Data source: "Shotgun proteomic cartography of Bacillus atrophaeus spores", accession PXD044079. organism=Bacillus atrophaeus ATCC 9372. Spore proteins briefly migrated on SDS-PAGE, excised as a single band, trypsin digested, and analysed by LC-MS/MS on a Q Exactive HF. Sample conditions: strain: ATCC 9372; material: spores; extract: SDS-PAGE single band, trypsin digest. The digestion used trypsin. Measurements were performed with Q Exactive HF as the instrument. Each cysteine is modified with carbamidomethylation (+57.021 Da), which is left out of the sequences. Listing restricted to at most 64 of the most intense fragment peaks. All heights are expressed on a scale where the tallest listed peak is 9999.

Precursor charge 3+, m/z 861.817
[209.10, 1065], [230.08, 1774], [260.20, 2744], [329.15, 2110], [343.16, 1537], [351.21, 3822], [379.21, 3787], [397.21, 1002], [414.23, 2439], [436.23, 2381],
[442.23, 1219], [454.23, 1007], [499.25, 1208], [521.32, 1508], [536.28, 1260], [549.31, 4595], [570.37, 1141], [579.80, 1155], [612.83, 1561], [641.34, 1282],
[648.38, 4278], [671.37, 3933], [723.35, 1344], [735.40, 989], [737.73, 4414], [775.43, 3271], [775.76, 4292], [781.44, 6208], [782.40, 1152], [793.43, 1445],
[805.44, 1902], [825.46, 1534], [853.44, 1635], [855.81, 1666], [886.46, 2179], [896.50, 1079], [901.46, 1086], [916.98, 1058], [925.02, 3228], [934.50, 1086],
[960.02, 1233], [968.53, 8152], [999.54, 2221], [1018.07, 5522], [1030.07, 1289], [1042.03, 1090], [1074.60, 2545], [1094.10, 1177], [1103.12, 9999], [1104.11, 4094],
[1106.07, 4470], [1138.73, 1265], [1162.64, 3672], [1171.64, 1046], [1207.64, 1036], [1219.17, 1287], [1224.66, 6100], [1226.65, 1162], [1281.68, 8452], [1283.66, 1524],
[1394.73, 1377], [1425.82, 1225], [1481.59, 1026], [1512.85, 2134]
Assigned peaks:
260.20: y2
1138.73: y10
1425.82: y13
1512.85: y14
825.46: y15^2
896.50: y17^2
925.02: y18^2
968.53: y19^2
1018.07: y20^2
1074.60: y21^2
1103.12: y22^2
1171.64: y23^2
781.44: y23^3
379.21: b4
436.23: b5
549.31: b6
648.38: b7
735.40: b8
934.50: b11
536.28: b12^2
579.80: b13^2
723.35: b16^2
901.46: b19^2
1042.03: b22^2
1106.07: b23^2
1162.64: b24^2
1219.17: b25^2
960.02: y19-NH3^2
1094.10: y22-H2O^2
351.21: a4
521.32: a6
855.81: precursor-H2O^3
209.10: internal-AH
Rank 1: GLAHGLVSGAAHSTADTVRPALQIIK (99%)
PTMs: none
Monoisotopic mass: 2582.4293 Da
Protein match: Phosphate acetyltransferase (eutD, A0ABM5M2B2)
Position in protein: 116-141
Taxon: Bacillus atrophaeus
Observed mass: 2582.429 Da